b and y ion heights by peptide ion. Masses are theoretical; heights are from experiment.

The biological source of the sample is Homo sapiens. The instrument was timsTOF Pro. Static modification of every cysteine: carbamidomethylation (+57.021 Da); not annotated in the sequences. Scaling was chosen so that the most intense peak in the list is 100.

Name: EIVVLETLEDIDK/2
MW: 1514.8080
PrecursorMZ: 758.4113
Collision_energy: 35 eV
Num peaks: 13
243.134 99 b2
342.202 74 b3
441.271 79 b4
490.251 36 y4
554.355 71 b5
619.293 100 y5
683.397 50 b6
732.377 22 y6
833.425 78 y7
962.468 79 y8
1075.552 46 y9
1174.620 5 y10
1273.689 28 y11

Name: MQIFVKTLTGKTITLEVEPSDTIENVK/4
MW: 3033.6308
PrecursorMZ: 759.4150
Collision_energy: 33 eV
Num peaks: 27
260.106 39 b2
360.224 28 y3
373.190 41 b3
489.267 26 y4
501.759 100 y9^2
520.259 18 b4
566.280 23 y10^2
602.351 32 y5
619.327 9 b5
624.363 22 b11^2
703.398 17 y6
731.429 36 b13^2
781.952 15 b14^2
818.425 52 y7
838.494 40 b15^2
848.470 3 b7
903.016 22 b16^2
905.457 19 y8
952.550 38 b17^2
961.554 10 b8
1002.510 25 y9
1017.071 25 b18^2
1062.602 18 b9
1131.553 21 y10
1166.627 21 b21^2
1230.621 24 y11
1348.766 8 b12

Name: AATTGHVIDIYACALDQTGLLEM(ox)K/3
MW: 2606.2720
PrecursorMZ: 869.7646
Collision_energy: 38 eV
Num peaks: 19
294.148 30 y2
423.191 27 y3
536.275 24 y4
571.796 39 b11^2
607.314 17 b12^2
638.326 24 b7
649.359 11 y5
687.330 33 b13^2
697.836 34 y12^2
706.380 44 y6
722.848 48 b14^2
807.428 20 y7
871.429 100 y15^2
935.487 26 y8
979.521 38 b10
979.967 44 b19^2
1050.514 19 y9
1213.621 30 b12
1465.703 38 y13

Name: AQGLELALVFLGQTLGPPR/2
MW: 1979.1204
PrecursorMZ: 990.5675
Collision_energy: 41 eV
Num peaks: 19
369.224 69 y3
426.246 73 y4
499.251 49 b5
539.330 100 y5
612.335 51 b6
640.378 53 y6
683.372 50 b7
768.436 41 y7
796.456 66 b8
825.458 34 y8
895.525 33 b9
938.542 23 y9
1042.593 32 b10
1085.610 28 y10
1155.677 54 b11
1184.679 19 y11
1212.699 7 b12
1297.763 31 y12
1368.800 25 y13

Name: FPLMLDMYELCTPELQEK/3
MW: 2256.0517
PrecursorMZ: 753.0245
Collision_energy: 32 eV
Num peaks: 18
358.213 58 b3
372.200 59 y6^2
404.214 47 y3
422.724 100 y7^2
489.253 70 b4
502.740 74 y8^2
517.298 56 y4
559.282 38 y9^2
717.364 18 b6
743.393 58 y6
770.855 87 y12^2
844.441 32 y7
848.404 47 b7
950.430 42 y15^2
1004.472 17 y8
1011.468 32 b8
1140.510 16 b9
1253.594 16 b10

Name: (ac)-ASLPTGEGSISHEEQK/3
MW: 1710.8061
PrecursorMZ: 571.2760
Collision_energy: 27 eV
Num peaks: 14
275.171 51 y2
479.235 100 y8^2
569.293 52 b6
572.267 79 y10^2
719.328 46 b14^2
755.357 64 b8
756.370 44 y14^2
757.348 61 y6
783.358 67 b15^2
799.886 65 y15^2
842.389 58 b9
870.432 27 y7
957.464 30 y8
1143.528 32 y10

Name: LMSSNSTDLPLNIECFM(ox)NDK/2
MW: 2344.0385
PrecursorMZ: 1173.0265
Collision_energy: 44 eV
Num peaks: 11
533.239 63 b5
670.286 72 y5
830.317 41 y6
836.345 100 b8
949.430 41 b9
959.360 65 y7
1046.482 40 b10
1072.444 30 y8
1273.609 63 b12
1386.693 34 b13
1509.708 53 y12

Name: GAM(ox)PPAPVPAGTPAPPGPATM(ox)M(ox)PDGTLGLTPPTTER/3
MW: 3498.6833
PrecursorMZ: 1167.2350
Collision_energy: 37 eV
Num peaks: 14
541.244 9 b6
700.362 45 y6
737.365 100 b8
801.396 49 y15^2
801.410 28 y7
905.455 18 b10
914.494 26 y8
971.516 37 y9
1063.524 17 b12
1135.046 45 y22^2
1170.564 69 y23^2
1185.647 28 y11
1219.091 18 y24^2
1231.614 16 b14

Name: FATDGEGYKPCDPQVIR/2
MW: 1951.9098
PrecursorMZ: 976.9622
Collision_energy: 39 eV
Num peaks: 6
612.383 100 y5
678.273 67 b7
727.410 53 y6
841.336 63 b8
984.493 84 y8
1341.542 44 b12

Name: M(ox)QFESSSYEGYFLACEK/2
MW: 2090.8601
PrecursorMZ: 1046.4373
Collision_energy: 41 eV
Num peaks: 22
276.101 23 b2
423.170 46 b3
436.186 62 y3
507.223 100 y4
552.212 71 b4
620.307 45 y5
639.244 12 b5
726.276 36 b6
767.376 39 y6
813.308 24 b7
930.439 27 y7
976.372 20 b8
987.460 29 y8
1105.414 25 b9
1116.503 23 y9
1162.436 6 b10
1279.566 25 y10
1325.499 15 b11
1366.598 20 y11
1453.630 19 y12
1540.662 3 y13
1669.705 20 y14

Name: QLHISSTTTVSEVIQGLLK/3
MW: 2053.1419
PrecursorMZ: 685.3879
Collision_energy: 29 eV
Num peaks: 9
558.361 47 y5
579.325 41 b5
692.359 81 b13^2
770.513 47 y7
868.452 35 b8
899.556 100 y8
969.500 47 b9
986.588 45 y9
1068.568 53 b10

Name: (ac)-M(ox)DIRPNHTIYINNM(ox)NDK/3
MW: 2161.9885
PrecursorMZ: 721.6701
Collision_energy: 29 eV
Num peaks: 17
262.140 81 y2
461.714 100 b7^2
512.237 92 b8^2
523.218 30 y4
568.779 75 b9^2
650.311 6 b10^2
706.853 74 b11^2
751.304 40 y6
785.361 89 b6
795.372 67 y13^2
864.388 69 y7
894.414 29 b14^2
922.420 44 b7
929.965 72 y15^2
987.479 27 y16^2
1027.451 14 y8
1140.535 42 y9

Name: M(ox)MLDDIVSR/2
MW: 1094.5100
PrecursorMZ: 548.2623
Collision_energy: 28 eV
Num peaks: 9
279.083 76 b2
361.219 68 y3
392.167 80 b3
474.303 52 y4
589.330 50 y5
704.357 100 y6
735.305 45 b6
817.441 29 y7
948.482 45 y8

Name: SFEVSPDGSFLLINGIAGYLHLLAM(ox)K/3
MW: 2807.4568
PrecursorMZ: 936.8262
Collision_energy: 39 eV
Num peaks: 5
235.108 100 b2
463.219 66 b4
566.813 98 y10^2
1024.074 79 y19^2
1130.114 66 y21^2